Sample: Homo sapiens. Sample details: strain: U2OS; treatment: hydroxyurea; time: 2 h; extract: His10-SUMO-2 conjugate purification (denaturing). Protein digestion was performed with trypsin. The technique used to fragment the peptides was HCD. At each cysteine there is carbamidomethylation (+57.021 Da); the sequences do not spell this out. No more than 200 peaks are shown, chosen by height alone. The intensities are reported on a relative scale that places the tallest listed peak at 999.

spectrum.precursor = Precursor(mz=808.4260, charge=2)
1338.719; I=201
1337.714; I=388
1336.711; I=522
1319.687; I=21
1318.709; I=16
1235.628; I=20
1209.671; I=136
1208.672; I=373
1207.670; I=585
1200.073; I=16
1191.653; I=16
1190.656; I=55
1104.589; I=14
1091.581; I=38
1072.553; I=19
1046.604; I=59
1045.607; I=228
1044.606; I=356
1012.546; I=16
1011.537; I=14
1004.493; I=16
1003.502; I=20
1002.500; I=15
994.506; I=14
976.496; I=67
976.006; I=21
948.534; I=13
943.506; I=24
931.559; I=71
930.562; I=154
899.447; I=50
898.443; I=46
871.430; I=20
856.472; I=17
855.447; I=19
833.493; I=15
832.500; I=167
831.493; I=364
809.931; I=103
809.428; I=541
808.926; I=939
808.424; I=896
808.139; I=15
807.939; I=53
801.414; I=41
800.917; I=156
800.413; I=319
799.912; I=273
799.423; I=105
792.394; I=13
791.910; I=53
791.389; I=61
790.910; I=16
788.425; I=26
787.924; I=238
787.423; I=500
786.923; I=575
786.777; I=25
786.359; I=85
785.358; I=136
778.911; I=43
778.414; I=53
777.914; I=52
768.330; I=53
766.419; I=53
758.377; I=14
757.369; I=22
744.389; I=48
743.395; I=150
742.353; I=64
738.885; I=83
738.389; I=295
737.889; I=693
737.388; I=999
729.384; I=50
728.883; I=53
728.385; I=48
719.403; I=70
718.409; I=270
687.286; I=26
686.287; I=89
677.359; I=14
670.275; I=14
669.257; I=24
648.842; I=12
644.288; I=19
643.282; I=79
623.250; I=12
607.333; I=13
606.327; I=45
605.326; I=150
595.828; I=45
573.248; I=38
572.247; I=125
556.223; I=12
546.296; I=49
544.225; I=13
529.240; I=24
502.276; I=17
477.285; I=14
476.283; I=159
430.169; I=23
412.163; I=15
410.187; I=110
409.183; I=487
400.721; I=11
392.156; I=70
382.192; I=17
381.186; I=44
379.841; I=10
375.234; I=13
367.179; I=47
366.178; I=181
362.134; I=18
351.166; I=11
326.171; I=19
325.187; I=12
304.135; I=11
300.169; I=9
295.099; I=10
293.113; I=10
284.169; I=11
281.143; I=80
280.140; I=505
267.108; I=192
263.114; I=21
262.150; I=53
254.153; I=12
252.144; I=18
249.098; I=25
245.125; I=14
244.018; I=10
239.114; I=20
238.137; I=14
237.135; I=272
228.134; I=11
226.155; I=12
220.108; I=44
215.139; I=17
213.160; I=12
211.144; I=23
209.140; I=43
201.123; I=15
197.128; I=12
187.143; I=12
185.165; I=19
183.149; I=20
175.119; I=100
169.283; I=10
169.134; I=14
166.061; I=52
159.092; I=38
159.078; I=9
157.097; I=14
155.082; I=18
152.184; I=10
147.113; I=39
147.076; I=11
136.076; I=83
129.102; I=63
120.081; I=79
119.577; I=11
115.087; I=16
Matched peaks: 175.119 y(1), 262.150 y(2), 375.234 y(3), 476.283 y(4), 605.326 y(5), 718.409 y(6), 831.493 y(7), 930.562 y(8), 1044.606 y(9), 1207.670 y(10), 1336.711 y(11), 737.388 y(12) 2+, 280.140 b(2), 409.183 b(3), 572.247 b(4), 686.287 b(5), 785.358 b(6), 898.443 b(7), 245.125 y(2)-NH3, 595.828 y(10)-NH3 2+, 1318.709 y(11)-H2O, 1319.687 y(11)-NH3, 728.385 y(12)-H2O 2+, 669.257 b(5)-NH3, 768.330 b(6)-NH3, 994.506 b(8)-NH3, 115.087 a(1), 252.144 a(2), 381.186 a(3), 799.423 prec-H2O 2+, 799.912 prec-NH3 2+, 808.424 prec 2+, 185.165 internal VL-CO, 187.143 internal TL-CO, 197.128 internal TL-H2O, 201.123 internal LS, 213.160 internal VL, 215.139 internal TL, 239.114 internal HE-CO, 249.098 internal HE-H2O, 267.108 internal HE, 293.113 internal EY, 412.163 internal HEY-H2O, 430.169 internal HEY, 136.076 imm. Y, 281.143 b(2) isotope, 382.192 a(3) isotope, 410.187 b(3) isotope, 477.285 y(4) isotope, 573.248 b(4) isotope, 606.327 y(5) isotope, 607.333 y(5) 2nd isotope, 687.286 b(5) isotope, 728.883 y(12)-H2O 2+ isotope, 729.384 y(12)-H2O 2+ 2nd isotope, 737.889 y(12) 2+ isotope, 738.389 y(12) 2+ 2nd isotope, 738.885 y(12) 2+ 3rd isotope, 786.359 b(6) isotope, 800.413 prec-NH3 2+ isotope, 800.917 prec-NH3 2+ 2nd isotope, 801.414 prec-NH3 2+ 3rd isotope, 808.926 prec 2+ isotope, 809.428 prec 2+ 2nd isotope, 809.931 prec 2+ 3rd isotope, 832.500 y(7) isotope, 899.447 b(7) isotope, 931.559 y(8) isotope, 1045.607 y(9) isotope, 1046.604 y(9) 2nd isotope, 1208.672 y(10) isotope, 1209.671 y(10) 2nd isotope, 1337.714 y(11) isotope, 1338.719 y(11) 2nd isotope
Putative IDs:
  (+43.01)-VHEYNVLLETLSR, probability 0.99
Modified residues: carbamylation on the N-terminus; Chemical formula: C71H114N20O23; Calculated monoisotopic mass: 1614.8366 Da; Precursor mass error: +0.5 ppm; Taxon: Homo sapiens; Order not fixed by the main ion series: none